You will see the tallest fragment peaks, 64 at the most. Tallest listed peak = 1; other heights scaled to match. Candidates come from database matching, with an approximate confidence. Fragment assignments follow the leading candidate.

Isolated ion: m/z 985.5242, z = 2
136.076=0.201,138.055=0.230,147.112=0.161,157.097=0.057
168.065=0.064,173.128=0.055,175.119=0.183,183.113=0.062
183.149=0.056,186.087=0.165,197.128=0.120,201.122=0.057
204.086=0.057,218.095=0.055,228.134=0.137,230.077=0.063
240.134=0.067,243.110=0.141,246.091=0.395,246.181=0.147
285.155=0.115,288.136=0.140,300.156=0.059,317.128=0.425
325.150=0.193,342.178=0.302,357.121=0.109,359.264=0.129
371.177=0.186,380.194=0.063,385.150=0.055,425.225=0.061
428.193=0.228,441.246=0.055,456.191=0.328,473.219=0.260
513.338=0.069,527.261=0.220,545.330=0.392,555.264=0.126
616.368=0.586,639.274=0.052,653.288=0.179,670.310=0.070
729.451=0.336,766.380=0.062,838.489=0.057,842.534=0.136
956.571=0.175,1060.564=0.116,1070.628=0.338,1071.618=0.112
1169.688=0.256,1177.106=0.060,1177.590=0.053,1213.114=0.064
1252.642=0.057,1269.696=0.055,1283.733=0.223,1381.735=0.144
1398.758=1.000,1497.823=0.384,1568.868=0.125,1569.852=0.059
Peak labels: y1 +K at 147.112; y2 +V at 246.181; y3 +L at 359.264; y5 +GE at 545.330; y6 +A at 616.368; y7 +I at 729.451; y8 +I at 842.534; y9 +N at 956.571; y10 +N at 1070.628; y11 +V at 1169.688; y12 +N at 1283.733; y13 +N[Deamidated] at 1398.758; y14 +V at 1497.823; y15 +A at 1568.868; b2 +GV at 157.097; b3 +M at 288.136; b5 +NA at 473.219; y13-NH3 at 1381.735; b4-NH3 at 385.150; b5-NH3 at 456.191; b6-NH3 at 555.264; int. NA at 186.087; int. MN-CO at 218.095; int. NI at 228.134; int. N[Deamidated]N at 230.077; int. MN at 246.091; int. NAV at 285.155; int. GEL at 300.156; int. MNA at 317.128; int. NNI at 342.178; int. VNNI at 441.246
Proposed peptide: GVMNAVN[Deamidated]NVNNIIAGELVK (fairly confident, 95%)
Chemical formula: C84H144N24O28S; Matched intensity: 68%; Source protein: Enolase (DPMN_159151, A0A9D4IQG2); Position in protein: 61-79; Species: Dreissena polymorpha; Neutral mass: 1969.034 Da; Stretches of unproven order: G1-V2, G15-E16

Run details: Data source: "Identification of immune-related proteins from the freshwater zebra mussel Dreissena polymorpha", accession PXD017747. Sample species: Dreissena polymorpha. Digest: trypsin. Instrument for these spectra: Q Exactive HF.